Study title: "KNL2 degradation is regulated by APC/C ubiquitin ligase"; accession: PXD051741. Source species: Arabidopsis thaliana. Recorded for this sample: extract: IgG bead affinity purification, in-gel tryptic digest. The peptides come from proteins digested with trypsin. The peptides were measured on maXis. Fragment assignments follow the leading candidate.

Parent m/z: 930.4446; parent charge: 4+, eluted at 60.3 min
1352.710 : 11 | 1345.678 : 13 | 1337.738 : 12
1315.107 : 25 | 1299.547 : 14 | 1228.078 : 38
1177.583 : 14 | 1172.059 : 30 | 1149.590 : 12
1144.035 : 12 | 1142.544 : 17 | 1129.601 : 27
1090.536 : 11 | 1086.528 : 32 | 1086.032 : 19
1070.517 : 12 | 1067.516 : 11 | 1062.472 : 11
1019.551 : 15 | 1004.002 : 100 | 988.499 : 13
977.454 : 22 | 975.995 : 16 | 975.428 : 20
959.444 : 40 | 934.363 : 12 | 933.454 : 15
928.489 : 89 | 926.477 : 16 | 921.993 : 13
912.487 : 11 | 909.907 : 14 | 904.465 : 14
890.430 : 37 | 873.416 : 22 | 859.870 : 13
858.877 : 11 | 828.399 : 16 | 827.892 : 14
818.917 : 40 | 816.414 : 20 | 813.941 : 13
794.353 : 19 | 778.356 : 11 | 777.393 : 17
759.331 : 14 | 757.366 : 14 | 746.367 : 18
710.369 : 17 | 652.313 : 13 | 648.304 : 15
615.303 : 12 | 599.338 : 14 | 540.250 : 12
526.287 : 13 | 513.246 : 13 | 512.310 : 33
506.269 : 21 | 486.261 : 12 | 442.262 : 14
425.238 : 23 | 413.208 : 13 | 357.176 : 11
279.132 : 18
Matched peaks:
| m/z | ion |
|---|---|
| 1004.00 | y20++ |
| 1142.54 | y23++ +GGY |
| 1228.08 | y26++ +GGG |
| 1315.11 | y28++ +SS |
| 648.30 | b6 |
| 890.43 | b8 +EL |
| 977.45 | b9 +S |
| 1090.54 | b10 +I |
| 1177.58 | b11 +S |
| 759.33 | b7-H2O |
| 959.44 | b9-H2O |
| 357.18 | internal NEL |
| 425.24 | internal VDPI |
Peptide call: LESGFNELSISSGGGGGYGSGSGFGMISDVDPINTKPK 0.60